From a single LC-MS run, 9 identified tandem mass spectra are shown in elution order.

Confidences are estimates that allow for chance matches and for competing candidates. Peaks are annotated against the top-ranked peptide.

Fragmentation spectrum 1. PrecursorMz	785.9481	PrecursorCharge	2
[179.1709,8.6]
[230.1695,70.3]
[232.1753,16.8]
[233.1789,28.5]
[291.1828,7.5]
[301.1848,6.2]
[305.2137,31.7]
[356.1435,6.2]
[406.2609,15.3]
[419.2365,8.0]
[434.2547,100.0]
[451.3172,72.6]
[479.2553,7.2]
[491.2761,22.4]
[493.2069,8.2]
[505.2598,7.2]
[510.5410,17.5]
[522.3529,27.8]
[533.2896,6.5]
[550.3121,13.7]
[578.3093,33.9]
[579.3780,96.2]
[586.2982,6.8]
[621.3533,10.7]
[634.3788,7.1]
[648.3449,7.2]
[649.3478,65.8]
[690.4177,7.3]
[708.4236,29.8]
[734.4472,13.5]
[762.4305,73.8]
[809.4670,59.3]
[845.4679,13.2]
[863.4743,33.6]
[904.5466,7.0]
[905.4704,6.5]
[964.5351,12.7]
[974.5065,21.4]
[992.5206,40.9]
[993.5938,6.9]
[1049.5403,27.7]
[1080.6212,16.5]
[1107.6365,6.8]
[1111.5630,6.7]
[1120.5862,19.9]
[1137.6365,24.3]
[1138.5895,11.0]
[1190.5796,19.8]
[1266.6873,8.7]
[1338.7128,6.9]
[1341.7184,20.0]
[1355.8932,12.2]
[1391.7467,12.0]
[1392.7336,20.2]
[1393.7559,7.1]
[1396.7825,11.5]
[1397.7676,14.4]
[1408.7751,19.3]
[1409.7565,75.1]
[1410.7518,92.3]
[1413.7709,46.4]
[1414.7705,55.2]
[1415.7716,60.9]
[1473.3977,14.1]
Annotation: 451.3172 (y1+ +K(tmtpro)) | 522.3529 (y2+ +A) | 579.3780 (y3+ +G) | 708.4236 (y4+ +E) | 809.4670 (y5+ +T) | 993.5938 (y7+ +AL) | 1080.6212 (y8+ +S) | 1137.6365 (y9+ +G) | 434.2547 (b1+ +(tmtpro)-E) | 491.2761 (b2+ +G) | 578.3093 (b3+ +S) | 649.3478 (b4+ +A) | 762.4305 (b5+ +L) | 863.4743 (b6+ +T) | 992.5206 (b7+ +E) | 1049.5403 (b8+ +G) | 1120.5862 (b9+ +A) | 690.4177 (y4-H2O+) | 904.5466 (y6-H2O+) | 845.4679 (b6-H2O+) | 974.5065 (b7-H2O+) | 406.2609 (a1+) | 550.3121 (a3+) | 621.3533 (a4+) | 305.2137 (whole tag)
Potential peptides: {"(tmtpro)-EGSALTEGAK(tmtpro)": "99%"}
Modified residues: a TMTpro tag on the N-terminus and a TMTpro tag on K10 | Chemical formula: C55[13C]14H117N13[15N]4O23 | Precursor error: -2.7 ppm | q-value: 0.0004 | Order not fixed by the main ion series: none

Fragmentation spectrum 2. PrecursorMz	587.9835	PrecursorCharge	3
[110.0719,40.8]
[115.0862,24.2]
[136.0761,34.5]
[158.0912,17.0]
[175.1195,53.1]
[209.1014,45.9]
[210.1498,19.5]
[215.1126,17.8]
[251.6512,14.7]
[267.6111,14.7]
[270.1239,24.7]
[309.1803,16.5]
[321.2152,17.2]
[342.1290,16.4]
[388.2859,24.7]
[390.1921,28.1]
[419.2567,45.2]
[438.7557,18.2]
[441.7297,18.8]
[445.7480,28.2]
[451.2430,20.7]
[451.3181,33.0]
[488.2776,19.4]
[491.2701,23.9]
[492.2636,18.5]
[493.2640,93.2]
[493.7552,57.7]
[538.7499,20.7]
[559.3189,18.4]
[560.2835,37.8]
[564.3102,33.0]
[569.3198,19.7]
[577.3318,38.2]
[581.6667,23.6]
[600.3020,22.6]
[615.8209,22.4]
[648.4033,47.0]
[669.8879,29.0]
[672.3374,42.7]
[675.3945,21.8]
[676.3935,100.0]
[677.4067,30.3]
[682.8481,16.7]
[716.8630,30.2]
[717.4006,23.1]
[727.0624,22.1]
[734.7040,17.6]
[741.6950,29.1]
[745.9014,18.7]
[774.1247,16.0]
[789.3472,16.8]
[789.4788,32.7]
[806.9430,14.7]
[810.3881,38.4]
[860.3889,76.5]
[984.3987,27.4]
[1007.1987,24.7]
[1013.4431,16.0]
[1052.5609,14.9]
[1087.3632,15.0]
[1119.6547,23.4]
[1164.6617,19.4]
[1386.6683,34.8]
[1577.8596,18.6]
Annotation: 175.1195 (y1+ +R) | 560.2835 (y5+) | 789.3472 (y7+ +ND) | 860.3889 (y8+ +A) | 672.3374 (y13++) | 419.2567 (b1+ +(tmtpro)-N) | 577.3318 (b3+ +TG) | 676.3935 (b4+ +V) | 789.4788 (b5+ +I) | 158.0912 (y1-NH3+) | 559.3189 (b3-H2O+) | 648.4033 (a4+)
Potential peptides: {"(tmtpro)-NTGVILANDANAER": "99%"}
Modified residues: a TMTpro tag on the N-terminus | Chemical formula: C67[13C]7H125N21[15N]2O26 | Precursor error: -3.1 ppm | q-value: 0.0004 | Order not fixed by the main ion series: T2-G3, N8-D9, A10-E13

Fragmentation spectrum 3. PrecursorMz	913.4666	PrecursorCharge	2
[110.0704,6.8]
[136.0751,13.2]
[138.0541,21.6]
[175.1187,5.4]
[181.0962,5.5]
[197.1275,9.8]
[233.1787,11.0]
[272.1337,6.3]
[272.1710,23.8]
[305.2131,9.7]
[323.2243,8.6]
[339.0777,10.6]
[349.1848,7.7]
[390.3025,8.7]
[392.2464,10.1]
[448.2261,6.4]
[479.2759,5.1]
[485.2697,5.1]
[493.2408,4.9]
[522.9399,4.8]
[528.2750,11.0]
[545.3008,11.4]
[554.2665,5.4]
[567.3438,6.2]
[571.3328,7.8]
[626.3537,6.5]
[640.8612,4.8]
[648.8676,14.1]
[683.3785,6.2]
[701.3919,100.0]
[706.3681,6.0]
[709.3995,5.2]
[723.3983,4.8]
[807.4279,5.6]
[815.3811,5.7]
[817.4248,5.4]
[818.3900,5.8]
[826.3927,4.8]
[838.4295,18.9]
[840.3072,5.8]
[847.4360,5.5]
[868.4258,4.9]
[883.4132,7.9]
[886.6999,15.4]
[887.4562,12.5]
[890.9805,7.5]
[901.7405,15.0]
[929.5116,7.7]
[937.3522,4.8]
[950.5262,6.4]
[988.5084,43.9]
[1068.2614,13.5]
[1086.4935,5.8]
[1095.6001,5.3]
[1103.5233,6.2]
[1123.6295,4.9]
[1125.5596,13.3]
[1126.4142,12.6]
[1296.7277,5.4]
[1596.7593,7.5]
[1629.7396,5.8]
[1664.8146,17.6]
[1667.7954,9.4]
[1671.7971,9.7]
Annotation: 175.1187 (y1+ +R) | 349.1848 (y3+ +SS) | 545.3008 (y5+ +PV) | 701.3919 (y7+ +GV) | 887.4562 (y9+ +AD) | 988.5084 (y10+ +T) | 1103.5233 (y11+ +D) | 392.2464 (b1+ +(tmtpro)-S) | 479.2759 (b2+ +S) | 723.3983 (b4+ +LM) | 838.4295 (b5+ +D) | 1125.5596 (b8+ +TAD) | 528.2750 (y5-NH3+) | 626.3537 (y6-H2O+) | 683.3785 (y7-H2O+) | 1086.4935 (y11-NH3+) | 305.2131 (whole tag)
Potential peptides: {"(tmtpro)-SSLMDTADGVPVSSR": "99%"}
Modified residues: a TMTpro tag on the N-terminus | Chemical formula: C69[13C]7H129N19[15N]2O28S | Precursor error: -1.4 ppm | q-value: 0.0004 | Order not fixed by the main ion series: L3-M4, A7-D8, G9-V10, P11-V12

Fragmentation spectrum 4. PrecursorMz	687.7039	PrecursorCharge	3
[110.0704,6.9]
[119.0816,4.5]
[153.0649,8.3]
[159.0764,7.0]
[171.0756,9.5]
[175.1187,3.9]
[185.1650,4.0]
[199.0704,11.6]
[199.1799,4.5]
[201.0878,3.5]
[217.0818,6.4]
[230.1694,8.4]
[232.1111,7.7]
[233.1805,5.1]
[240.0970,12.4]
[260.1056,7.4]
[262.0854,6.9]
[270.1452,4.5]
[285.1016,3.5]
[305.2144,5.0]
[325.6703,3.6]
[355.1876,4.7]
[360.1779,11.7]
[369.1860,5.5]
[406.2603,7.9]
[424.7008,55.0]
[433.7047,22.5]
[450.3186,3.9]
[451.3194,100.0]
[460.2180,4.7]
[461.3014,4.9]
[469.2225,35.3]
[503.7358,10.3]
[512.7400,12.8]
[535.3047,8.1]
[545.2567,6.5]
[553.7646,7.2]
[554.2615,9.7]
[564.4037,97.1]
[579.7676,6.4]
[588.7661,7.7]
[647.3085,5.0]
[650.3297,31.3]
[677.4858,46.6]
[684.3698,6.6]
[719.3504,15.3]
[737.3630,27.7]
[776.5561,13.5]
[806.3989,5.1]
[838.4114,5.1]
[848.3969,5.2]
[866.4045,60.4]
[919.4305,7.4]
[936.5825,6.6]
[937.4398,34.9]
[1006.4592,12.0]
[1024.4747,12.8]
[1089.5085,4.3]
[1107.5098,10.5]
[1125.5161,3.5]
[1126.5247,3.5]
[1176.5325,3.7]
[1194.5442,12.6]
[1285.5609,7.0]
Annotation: 451.3194 (y1+ +K(tmtpro)) | 564.4037 (y2+ +I) | 677.4858 (y3+ +I) | 776.5561 (y4+ +V) | 936.5825 (y5+ +C(cam)) | 406.2603 (b1+ +(tmtpro)-T) | 535.3047 (b2+ +E) | 650.3297 (b3+ +D) | 737.3630 (b4+ +S) | 866.4045 (b5+ +E) | 937.4398 (b6+ +A) | 1024.4747 (b7+ +S) | 1125.5161 (b8+ +T) | 1285.5609 (b9+ +C(cam)) | 719.3504 (b4-H2O+) | 848.3969 (b5-H2O+) | 919.4305 (b6-H2O+) | 1006.4592 (b7-H2O+) | 1107.5098 (b8-H2O+) | 838.4114 (a5+) | 159.0764 (internal AS) | 199.0704 (internal SE-H2O) | 201.0878 (internal EA) | 217.0818 (internal SE) | 232.1111 (internal C(cam)V-CO) | 260.1056 (internal C(cam)V) | 262.0854 (internal TC(cam)) | 305.2144 (whole tag) | 1126.5247 (b8+ isotope)
Potential peptides: {"(tmtpro)-TEDSEASTC(cam)VIIK(tmtpro)": "99%"}
Modified residues: a TMTpro tag on the N-terminus, carbamidomethylation on C9 and a TMTpro tag on K13 | Chemical formula: C75[13C]14H151N17[15N]4O31S | Precursor error: -2.8 ppm | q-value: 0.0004 | Order not fixed by the main ion series: none

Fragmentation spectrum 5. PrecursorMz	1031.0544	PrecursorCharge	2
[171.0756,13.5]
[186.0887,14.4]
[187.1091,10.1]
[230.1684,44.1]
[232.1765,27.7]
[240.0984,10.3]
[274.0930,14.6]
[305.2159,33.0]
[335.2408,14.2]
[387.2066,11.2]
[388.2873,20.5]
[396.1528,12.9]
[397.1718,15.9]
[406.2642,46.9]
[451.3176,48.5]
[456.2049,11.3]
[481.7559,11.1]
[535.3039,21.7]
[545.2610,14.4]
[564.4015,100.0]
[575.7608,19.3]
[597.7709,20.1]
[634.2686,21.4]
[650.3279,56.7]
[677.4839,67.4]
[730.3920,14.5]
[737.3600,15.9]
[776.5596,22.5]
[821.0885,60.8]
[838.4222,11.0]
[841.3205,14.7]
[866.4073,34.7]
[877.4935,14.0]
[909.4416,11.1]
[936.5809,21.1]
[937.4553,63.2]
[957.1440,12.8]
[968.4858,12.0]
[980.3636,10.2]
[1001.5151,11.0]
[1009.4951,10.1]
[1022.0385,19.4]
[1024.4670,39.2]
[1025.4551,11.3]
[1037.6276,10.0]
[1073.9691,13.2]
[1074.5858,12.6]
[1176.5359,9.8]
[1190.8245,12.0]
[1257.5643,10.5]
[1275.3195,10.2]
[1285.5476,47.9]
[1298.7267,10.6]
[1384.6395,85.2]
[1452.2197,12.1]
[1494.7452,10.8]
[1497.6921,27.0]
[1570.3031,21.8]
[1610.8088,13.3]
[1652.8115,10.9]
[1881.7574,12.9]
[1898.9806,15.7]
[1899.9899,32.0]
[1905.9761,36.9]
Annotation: 451.3176 (y1+ +K(tmtpro)) | 564.4015 (y2+ +I) | 677.4839 (y3+ +I) | 776.5596 (y4+ +V) | 936.5809 (y5+ +C(cam)) | 1037.6276 (y6+ +T) | 406.2642 (b1+ +(tmtpro)-T) | 535.3039 (b2+ +E) | 650.3279 (b3+ +D) | 737.3600 (b4+ +S) | 866.4073 (b5+ +E) | 937.4553 (b6+ +A) | 1024.4670 (b7+ +S) | 1285.5476 (b9+ +TC(cam)) | 1384.6395 (b10+ +V) | 1497.6921 (b11+ +I) | 1610.8088 (b12+ +I) | 909.4416 (a6+) | 1022.0385 (parent-H2O++)
Potential peptides: {"(tmtpro)-TEDSEASTC(cam)VIIK(tmtpro)": "99%"}
Modified residues: a TMTpro tag on the N-terminus, carbamidomethylation on C9 and a TMTpro tag on K13 | Chemical formula: C75[13C]14H151N17[15N]4O31S | Precursor error: -0.7 ppm | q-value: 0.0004 | Order not fixed by the main ion series: none

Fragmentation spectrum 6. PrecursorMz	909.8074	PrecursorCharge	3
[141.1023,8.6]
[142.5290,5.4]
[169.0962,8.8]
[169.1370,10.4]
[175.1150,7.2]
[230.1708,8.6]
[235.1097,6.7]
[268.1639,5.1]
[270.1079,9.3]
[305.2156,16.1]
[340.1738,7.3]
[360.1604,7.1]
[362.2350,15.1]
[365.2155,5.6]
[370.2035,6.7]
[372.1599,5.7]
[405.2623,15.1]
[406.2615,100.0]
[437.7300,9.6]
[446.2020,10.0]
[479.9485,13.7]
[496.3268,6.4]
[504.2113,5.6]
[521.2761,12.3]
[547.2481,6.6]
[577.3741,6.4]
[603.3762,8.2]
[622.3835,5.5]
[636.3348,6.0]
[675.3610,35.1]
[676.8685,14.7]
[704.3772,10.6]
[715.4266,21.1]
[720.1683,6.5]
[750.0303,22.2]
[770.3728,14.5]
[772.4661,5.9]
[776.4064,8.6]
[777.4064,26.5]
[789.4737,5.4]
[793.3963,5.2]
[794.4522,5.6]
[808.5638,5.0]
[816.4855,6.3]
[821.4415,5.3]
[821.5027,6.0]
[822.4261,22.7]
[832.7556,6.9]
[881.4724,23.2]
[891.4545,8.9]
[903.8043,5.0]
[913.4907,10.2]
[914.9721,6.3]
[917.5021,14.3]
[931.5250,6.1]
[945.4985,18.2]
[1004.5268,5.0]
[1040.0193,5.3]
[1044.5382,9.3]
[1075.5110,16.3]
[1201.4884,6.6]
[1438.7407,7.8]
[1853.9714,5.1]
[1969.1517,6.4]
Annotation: 715.4266 (y3+ +TYK(tmtpro)) | 816.4855 (y4+ +T) | 1853.9714 (y14+) | 362.2350 (b1+ +(tmtpro)-G) | 777.4064 (b5+) | 945.4985 (b7+ +PA) | 1438.7407 (b12+) | 913.4907 (y5-NH3+) | 636.3348 (y8-H2O++) | 917.5021 (a7+) | 903.8043 (parent-H2O+++) | 305.2156 (whole tag)
Potential peptides: {"(tmtpro)-GGTQEPAPVPAEPFDNTTYK(tmtpro)": "90%"}
Modified residues: a TMTpro tag on the N-terminus and a TMTpro tag on K20 | Chemical formula: C110[13C]14H189N25[15N]4O39 | Precursor error: -1.6 ppm | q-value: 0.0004 | Order not fixed by the main ion series: G2-E5, P8-E12, P13-N16, T18-K20

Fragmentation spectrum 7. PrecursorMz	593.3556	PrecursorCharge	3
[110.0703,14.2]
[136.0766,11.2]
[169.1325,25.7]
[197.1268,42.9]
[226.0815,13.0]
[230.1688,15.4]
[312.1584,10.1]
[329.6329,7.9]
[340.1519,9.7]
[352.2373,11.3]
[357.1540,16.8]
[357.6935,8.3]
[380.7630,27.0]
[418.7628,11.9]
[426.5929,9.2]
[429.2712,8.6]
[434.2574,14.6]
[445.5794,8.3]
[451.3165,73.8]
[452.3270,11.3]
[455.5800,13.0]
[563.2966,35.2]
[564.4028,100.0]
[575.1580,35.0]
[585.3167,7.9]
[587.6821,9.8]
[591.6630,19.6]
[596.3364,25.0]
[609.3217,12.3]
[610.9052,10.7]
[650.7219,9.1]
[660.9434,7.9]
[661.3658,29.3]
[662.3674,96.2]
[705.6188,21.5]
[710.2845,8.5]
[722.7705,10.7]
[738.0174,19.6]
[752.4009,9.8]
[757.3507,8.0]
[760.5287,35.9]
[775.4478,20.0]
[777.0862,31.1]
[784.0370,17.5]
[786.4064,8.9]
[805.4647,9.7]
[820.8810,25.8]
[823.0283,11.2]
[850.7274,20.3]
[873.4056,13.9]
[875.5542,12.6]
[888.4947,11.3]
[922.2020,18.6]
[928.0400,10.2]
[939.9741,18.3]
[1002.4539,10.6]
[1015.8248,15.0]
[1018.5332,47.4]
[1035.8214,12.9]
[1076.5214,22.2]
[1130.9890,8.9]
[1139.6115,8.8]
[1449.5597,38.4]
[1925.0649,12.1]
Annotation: 451.3165 (y1+ +K(tmtpro)) | 564.4028 (y2+ +L) | 760.5287 (y4+ +PV) | 380.7630 (y4++) | 875.5542 (y5+ +D) | 434.2574 (b1+ +(tmtpro)-E) | 563.2966 (b2+ +E) | 662.3674 (b3+ +V) | 775.4478 (b4+ +L) | 1018.5332 (b6+ +QD) | 429.2712 (y5-H2O++) | 587.6821 (parent-NH3+++)
Potential peptides: {"(tmtpro)-EEVLQDPVLK(tmtpro)": "99%"}
Modified residues: a TMTpro tag on the N-terminus and a TMTpro tag on K10 | Chemical formula: C68[13C]14H138N14[15N]4O24 | Precursor error: -1.8 ppm | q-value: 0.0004 | Order not fixed by the main ion series: P7-V8

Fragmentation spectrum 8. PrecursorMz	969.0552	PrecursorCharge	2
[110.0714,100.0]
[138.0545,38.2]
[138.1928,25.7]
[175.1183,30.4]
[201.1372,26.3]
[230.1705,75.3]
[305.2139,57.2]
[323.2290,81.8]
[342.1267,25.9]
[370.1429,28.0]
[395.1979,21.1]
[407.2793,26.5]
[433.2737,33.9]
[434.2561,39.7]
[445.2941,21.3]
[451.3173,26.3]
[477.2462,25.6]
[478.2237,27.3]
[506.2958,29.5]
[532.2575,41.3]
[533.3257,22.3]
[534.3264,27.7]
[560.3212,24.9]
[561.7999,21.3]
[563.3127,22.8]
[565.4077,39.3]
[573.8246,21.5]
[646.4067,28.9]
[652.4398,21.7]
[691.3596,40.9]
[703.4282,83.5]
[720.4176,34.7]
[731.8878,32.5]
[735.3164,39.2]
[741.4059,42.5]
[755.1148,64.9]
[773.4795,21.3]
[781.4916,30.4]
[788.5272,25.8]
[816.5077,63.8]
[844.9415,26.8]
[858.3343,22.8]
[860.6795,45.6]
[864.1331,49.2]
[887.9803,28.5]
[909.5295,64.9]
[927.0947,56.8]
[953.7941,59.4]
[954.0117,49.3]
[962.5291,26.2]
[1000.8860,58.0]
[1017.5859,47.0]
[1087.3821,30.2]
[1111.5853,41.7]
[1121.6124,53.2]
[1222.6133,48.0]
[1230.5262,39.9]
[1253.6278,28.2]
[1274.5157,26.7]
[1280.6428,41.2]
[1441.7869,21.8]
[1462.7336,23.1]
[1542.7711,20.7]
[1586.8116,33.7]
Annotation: 451.3173 (y1+ +K(tmtpro)) | 909.5295 (y5+) | 1121.6124 (y7+ +PD) | 434.2561 (b1+ +(tmtpro)-E) | 533.3257 (b2+ +V) | 646.4067 (b3+ +L) | 703.4282 (b4+ +G) | 816.5077 (b5+ +L) | 305.2139 (whole tag)
Potential peptides: {"(tmtpro)-EVLGLPDEESIK(tmtpro)": "99%"}
Modified residues: a TMTpro tag on the N-terminus and a TMTpro tag on K12 | Chemical formula: C74[13C]14H147N15[15N]4O28 | Precursor error: -2.9 ppm | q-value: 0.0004 | Order not fixed by the main ion series: P6-D7, E8-I11

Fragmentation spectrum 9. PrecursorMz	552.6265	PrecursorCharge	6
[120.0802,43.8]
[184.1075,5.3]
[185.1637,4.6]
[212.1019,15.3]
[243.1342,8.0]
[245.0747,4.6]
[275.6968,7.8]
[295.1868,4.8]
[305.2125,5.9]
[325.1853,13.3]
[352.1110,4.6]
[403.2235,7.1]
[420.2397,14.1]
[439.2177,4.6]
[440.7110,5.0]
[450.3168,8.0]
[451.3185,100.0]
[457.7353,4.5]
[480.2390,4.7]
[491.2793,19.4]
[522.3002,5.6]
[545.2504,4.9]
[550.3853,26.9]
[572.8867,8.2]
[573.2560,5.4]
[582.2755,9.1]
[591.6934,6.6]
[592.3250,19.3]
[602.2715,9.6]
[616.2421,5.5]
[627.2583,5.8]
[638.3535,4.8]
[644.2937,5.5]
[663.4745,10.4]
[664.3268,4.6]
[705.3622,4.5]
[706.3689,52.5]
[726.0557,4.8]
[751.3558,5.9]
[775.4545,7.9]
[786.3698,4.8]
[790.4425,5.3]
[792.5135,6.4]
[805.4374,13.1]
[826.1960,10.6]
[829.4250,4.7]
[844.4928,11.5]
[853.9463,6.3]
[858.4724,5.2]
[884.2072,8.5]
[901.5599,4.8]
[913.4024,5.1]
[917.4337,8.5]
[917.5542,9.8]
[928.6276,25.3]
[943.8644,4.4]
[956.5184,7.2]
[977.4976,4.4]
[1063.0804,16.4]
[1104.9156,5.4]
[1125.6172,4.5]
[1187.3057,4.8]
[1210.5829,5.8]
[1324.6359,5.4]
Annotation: 451.3185 (y1+ +K(tmtpro)) | 550.3853 (y2+ +V) | 275.6968 (y2++) | 663.4745 (y3+ +L) | 792.5135 (y4+ +E) | 420.2397 (b1+ +(tmtpro)-D) | 491.2793 (b2+ +A) | 592.3250 (b3+ +T) | 706.3689 (b4+ +N) | 805.4374 (b5+ +V) | 184.1075 (internal PN-CO) | 212.1019 (internal PN) | 243.1342 (internal LE) | 245.0747 (internal DE) | 325.1853 (internal PNI) | 120.0802 (imm F) | 305.2125 (whole tag)
Potential peptides: {"(tmtpro)-DATNVGDEGGFAPNILENSEALELVK(tmtpro)": "90%"}
Modified residues: a TMTpro tag on the N-terminus and a TMTpro tag on K26 | Chemical formula: C132[13C]14H234N32[15N]4O50 | Precursor error: -2.2 ppm | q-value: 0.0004 | Order not fixed by the main ion series: G6-L22

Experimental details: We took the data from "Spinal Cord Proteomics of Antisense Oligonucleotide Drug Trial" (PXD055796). The biological source of the sample is Homo sapiens. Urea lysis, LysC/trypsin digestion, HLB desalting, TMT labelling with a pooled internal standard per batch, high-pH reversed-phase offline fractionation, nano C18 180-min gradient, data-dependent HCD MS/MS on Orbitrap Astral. Recorded for this sample: run type: fraction series; material: spinal cord tissue; extract: high-pH reversed-phase peptide fraction; fraction: 62. enzyme=trypsin. Instrument: Orbitrap Astral; fragmentation: HCD.